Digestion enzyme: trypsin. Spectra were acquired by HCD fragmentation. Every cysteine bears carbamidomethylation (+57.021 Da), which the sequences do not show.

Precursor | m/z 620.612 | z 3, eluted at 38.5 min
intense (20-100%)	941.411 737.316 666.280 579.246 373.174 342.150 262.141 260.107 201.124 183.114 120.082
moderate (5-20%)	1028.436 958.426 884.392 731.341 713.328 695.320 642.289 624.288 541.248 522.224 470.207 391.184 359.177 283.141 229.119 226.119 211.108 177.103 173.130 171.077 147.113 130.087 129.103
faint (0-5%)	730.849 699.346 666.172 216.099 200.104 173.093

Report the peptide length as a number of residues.
18 residues long.

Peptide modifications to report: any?
The answer is no.

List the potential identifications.
EVMQATATSGFASGMEDK
Estimated probability: 99%

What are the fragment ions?
| m/z | ion |
|---|---|
| 120.082 | imm(F) |
| 129.103 | y1-H2O |
| 130.087 | y1-NH3 |
| 147.113 | y1 |
| 173.093 | internal AT |
| 200.104 | internal QA |
| 201.124 | a2 |
| 211.108 | b2-H2O |
| 216.099 | internal ASG |
| 229.119 | b2 |
| 260.107 | internal MQ |
| 262.141 | y2 |
| 342.150 | b3-H2O |
| 359.177 | internal VMQ |
| 373.174 | y3-H2O |
| 391.184 | y3 |
| 470.207 | b4-H2O |
| 522.224 | y4 |
| 541.248 | b5-H2O |
| 579.246 | y5 |
| 642.289 | b6-H2O |
| 666.280 | y6 |
| 713.328 | b7-H2O |
| 731.341 | b7 |
| 737.316 | y7 |
| 884.392 | y8 |
| 941.411 | y9 |
| 958.426 | b10-H2O |
| 1028.436 | y10 |

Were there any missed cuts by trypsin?
None present.

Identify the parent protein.
WW domain-containing adapter protein with coiled-coil (WAC, Q9BTA9), residues 190 to 207.

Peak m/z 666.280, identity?
It is y6 at m/z 666.280: the last 6 residues (SGMEDK), charge 1+.